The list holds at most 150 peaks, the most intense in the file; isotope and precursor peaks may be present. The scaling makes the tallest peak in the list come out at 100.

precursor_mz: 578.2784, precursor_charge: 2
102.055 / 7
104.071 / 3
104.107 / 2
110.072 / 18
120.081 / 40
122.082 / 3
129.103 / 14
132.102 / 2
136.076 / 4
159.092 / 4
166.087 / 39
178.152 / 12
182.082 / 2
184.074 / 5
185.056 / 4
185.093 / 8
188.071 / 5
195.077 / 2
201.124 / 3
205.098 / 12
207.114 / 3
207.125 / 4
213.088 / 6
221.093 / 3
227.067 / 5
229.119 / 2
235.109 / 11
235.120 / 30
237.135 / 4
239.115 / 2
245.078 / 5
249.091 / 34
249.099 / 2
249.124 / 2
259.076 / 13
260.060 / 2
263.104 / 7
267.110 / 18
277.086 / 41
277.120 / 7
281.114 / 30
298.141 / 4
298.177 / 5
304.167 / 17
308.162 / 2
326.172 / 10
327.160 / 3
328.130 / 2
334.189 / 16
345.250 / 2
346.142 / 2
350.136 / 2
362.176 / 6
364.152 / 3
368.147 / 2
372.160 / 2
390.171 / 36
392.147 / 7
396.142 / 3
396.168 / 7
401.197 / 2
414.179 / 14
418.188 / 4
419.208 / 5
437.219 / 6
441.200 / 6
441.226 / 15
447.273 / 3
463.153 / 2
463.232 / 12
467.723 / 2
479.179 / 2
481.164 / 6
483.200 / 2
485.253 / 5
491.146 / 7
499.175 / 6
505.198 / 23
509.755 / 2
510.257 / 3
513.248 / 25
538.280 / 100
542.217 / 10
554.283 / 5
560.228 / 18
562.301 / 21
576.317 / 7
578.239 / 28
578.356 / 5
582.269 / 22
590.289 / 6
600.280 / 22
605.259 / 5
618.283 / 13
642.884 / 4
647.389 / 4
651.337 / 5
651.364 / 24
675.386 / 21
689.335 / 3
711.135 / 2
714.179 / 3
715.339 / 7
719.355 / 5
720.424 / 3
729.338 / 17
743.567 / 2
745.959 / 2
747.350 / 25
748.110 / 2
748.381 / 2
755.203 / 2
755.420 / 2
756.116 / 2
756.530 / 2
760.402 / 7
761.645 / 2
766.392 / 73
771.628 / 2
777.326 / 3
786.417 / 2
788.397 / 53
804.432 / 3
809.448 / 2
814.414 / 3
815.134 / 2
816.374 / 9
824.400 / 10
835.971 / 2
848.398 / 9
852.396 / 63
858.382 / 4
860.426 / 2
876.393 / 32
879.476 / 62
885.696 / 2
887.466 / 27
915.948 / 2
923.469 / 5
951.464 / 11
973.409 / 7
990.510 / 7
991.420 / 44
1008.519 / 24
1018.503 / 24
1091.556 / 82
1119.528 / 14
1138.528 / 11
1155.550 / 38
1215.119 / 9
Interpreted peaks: 205.098 y1, 304.167 y2, 441.226 y3, 538.280 y4, 651.364 y5, 766.392 y6, 879.476 y7, 1008.519 y8, 277.086 b2, 390.171 b3, 505.198 b4, 618.283 b5, 715.339 b6, 852.396 b7, 951.464 b8, 748.381 y6-H2O, 990.510 y8-H2O, 213.088 b2-CH4SO, 259.076 b2-H2O, 326.172 b3-CH4SO, 372.160 b3-H2O, 441.200 b4-CH4SO, 554.283 b5-CH4SO, 651.337 b6-CH4SO, 788.397 b7-CH4SO, 887.466 b8-CH4SO, 249.091 a2, 362.176 a3, 590.289 a5, 824.400 a7, 923.469 a8, 1155.550 precursor, 334.189 int(PHV), 447.273 int(IPHV), 463.232 int(DIPH), 102.055 Imm-E, 110.072 Imm-H, 159.092 Imm-W
Best candidate: M[Oxidation]EIDIPHVW
How sure: 99%
Not ruled out: none found
Modified residues: oxidation on M1
Elemental formula: C53H78N12O15S
Monoisotopic mass: 1154.5430 Da
Precursor mass error: -0.7 ppm
Explained intensity: 46%
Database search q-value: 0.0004
Organism: Homo sapiens
Stretches of unproven order: none
Likely co-fragmented peptide: HEFVSFEDF/2 at m/z 578.75, with 166.087 y1, 267.110 b2, 281.114 y2, 414.179 b3, 513.248 b4, 600.280 b5, 747.350 b6, 876.393 b7, 991.420 b8

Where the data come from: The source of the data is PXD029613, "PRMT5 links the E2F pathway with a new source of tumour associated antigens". organism=Homo sapiens. Sample conditions: strain: HCT116; material: colon cancer cells. Digestion: none; peptides measured without protease treatment. Instrument = Orbitrap Fusion Lumos.